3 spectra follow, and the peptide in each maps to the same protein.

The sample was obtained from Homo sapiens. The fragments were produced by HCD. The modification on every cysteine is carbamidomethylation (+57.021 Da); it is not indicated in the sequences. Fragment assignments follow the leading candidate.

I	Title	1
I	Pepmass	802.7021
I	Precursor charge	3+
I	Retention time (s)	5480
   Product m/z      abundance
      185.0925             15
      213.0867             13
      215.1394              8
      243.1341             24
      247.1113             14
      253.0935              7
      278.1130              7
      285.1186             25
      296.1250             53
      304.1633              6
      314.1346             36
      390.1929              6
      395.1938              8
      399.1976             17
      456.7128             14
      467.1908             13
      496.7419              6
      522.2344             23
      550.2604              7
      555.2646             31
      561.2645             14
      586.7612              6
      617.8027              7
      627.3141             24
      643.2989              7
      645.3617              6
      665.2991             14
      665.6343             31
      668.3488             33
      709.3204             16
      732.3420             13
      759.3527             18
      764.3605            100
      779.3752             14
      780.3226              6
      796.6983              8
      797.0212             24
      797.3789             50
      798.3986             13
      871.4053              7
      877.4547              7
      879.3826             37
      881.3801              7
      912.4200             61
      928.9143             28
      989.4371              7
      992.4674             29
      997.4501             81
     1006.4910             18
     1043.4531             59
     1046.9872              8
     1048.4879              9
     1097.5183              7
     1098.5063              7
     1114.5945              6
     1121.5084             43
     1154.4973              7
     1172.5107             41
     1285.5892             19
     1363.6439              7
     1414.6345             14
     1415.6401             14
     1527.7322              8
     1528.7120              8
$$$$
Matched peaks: 285.1186: y2 | 555.2646: y4 | 668.3488: y5 | 797.3789: y6 | 399.1976: y6(2+) | 912.4200: y7 | 456.7128: y7(2+) | 1043.4531: y8 | 522.2344: y8(2+) | 1172.5107: y9 | 586.7612: y9(2+) | 1285.5892: y10 | 643.2989: y10(2+) | 1414.6345: y11 | 1527.7322: y12 | 764.3605: y12(2+) | 871.4053: y14(2+) | 928.9143: y15(2+) | 997.4501: y16(2+) | 1046.9872: y17(2+) | 1097.5183: y18(2+) | 213.0867: b2 | 314.1346: b3 | 550.2604: b5 | 665.2991: b6 | 780.3226: b7 | 879.3826: b8 | 992.4674: b9 | 496.7419: b9(2+) | 1121.5084: b10 | 561.2645: b10(2+) | 617.8027: b11(2+) | 1363.6439: b12 | 779.3752: y6-18 | 390.1929: y6-18(2+) | 1154.4973: y9-18 | 296.1250: b3-18 | 395.1938: b4-18 | 185.0925: a2 | 796.6983: prec-18(3+) | 797.0212: prec-17(3+) | 215.1394: internal-LE-28 | 243.1341: internal-LE | 253.0935: internal-HD | 467.1908: internal-VHDD | 1415.6401: y11 iso1
Matches:
- DPTVHDDVLELEMDELNRHE [0.99]

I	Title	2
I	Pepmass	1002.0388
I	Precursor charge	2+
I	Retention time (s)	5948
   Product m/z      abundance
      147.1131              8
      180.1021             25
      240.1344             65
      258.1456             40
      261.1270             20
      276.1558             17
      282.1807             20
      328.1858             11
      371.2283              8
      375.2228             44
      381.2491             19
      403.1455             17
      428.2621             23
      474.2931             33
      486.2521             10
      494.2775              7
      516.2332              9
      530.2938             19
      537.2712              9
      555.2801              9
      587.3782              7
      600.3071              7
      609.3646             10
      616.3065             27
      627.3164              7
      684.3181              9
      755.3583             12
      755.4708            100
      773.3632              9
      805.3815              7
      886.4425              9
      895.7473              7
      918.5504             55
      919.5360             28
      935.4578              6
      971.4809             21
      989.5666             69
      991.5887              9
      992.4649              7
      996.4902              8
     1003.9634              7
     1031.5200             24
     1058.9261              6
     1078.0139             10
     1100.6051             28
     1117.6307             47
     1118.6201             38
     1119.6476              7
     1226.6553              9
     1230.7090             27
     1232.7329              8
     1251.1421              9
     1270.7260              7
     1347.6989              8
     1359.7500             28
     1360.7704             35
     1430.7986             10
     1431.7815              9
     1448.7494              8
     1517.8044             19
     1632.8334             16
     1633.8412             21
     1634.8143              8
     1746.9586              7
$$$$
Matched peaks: 147.1131: y1 | 276.1558: y2 | 375.2228: y3 | 474.2931: y4 | 587.3782: y5 | 755.4708: y7 | 989.5666: y9 | 1117.6307: y10 | 1230.7090: y11 | 1359.7500: y12 | 1430.7986: y13 | 1517.8044: y14 | 1632.8334: y15 | 258.1456: b3 | 371.2283: b4 | 486.2521: b5 | 773.3632: b8 | 886.4425: b9 | 1100.6051: y10-17 | 240.1344: b3-18 | 555.2801: b6-18 | 755.3583: b8-18 | 996.4902: b10-18 | 282.1807: internal-PAL | 328.1858: internal-VID | 381.2491: internal-PALV | 403.1455: internal-DSAE | 609.3646: internal-PALVVE | 1633.8412: y15 iso1
Matches:
- ASVIDSAELQAYPALVVEK [0.99]

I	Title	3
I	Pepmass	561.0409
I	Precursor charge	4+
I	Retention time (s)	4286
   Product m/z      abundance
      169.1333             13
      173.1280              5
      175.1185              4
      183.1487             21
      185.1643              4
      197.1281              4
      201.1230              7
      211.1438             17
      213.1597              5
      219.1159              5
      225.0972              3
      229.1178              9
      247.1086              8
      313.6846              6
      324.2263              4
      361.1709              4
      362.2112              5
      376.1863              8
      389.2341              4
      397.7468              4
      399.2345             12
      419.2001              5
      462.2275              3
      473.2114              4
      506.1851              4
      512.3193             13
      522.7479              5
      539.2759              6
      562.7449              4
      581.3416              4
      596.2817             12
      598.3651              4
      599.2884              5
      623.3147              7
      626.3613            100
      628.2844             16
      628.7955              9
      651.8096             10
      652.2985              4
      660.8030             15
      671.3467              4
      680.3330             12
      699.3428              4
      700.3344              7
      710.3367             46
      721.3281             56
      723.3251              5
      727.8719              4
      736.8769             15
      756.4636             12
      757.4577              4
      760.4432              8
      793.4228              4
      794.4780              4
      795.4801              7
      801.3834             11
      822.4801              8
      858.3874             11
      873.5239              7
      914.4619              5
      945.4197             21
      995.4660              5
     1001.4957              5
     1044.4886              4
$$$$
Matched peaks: 175.1185: y1 | 721.3281: y6 | 361.1709: y6(2+) | 858.3874: y7 | 945.4197: y8 | 473.2114: y8(2+) | 1044.4886: y9 | 522.7479: y9(2+) | 596.2817: y10(2+) | 660.8030: y11(2+) | 710.3367: y12(2+) | 399.2345: b3 | 512.3193: b4 | 626.3613: b5 | 313.6846: b5(2+) | 362.2112: b6(2+) | 822.4801: b7 | 598.3651: a5 | 169.1333: internal-PV-28 | 197.1281: internal-PV | 201.1230: internal-VE-28 | 225.0972: internal-SH | 229.1178: internal-VE | 376.1863: internal-VEF
Matches:
- RELLNPVVEFVSHPSTTCR [0.99]

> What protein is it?
DNA-dependent protein kinase catalytic subunit (PRKDC, P78527).